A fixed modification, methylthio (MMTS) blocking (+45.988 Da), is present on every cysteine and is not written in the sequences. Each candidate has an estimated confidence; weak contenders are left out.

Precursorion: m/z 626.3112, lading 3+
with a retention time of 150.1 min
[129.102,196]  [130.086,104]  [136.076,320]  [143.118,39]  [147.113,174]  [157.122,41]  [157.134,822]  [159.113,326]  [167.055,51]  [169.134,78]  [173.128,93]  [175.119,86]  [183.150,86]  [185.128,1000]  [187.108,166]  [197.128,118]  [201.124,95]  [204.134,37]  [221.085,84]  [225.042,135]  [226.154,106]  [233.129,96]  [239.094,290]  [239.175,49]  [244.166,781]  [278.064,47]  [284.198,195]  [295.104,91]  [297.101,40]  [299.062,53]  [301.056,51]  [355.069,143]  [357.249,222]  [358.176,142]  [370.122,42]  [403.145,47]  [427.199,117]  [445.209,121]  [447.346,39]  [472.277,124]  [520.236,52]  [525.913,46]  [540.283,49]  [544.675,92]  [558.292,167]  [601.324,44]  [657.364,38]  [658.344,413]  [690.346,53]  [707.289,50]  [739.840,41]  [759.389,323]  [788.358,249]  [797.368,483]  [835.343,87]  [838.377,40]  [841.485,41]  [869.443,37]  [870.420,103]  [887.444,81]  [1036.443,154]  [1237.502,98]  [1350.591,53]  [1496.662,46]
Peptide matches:
- AIVPPYSLCQTGEDLPK 99%
Modified residues: only the fixed ones | Formula: C83H133N19O26S2 | Theoretical neutral mass: 1875.9111 Da | Precursor mass error: +0.4 ppm | Bond coverage: 12 of 16
Fragment matches: y1 +K = 147.113, y2 +P = 244.166, y3 +L = 357.249, y4 +D = 472.277, y5 +E = 601.324, y6 +G = 658.344, y7 +T = 759.389, y8 +Q = 887.444, y9 +C = 1036.443, y13 = 1496.662, y14^2 +P = 797.368, b2 +AI = 185.128, b3 +V = 284.198, b8 = 841.485, y1-H2O = 129.102, y1-NH3 = 130.086, y2-H2O = 226.154, y8-H2O = 869.443, y8-NH3 = 870.420, y13-H2O^2 = 739.840, y14-H2O^2 = 788.358, a2 = 157.134, int. VP-CO = 169.134, int. SL-CO = 173.128, int. VP = 197.128, int. SL = 201.124, int. CQ = 278.064, int. PPY = 358.176, int. TGED = 403.145, int. PPYS = 445.209, int. PPYSL = 558.292, int. PPYSLC = 707.289, imm(Y) = 136.076

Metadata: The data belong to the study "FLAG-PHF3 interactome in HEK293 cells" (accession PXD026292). The sample analysed here came from Homo sapiens. Experimental condition: strain: HEK293T; material: cells (anti-FLAG immunoprecipitate); treatment: empty vector control; time: 48 h after transfection; extract: glycine eluate, trypsin digest. Proteins were subjected to digestion with trypsin. The instrument was Q Exactive, and the fragmentation method was HCD.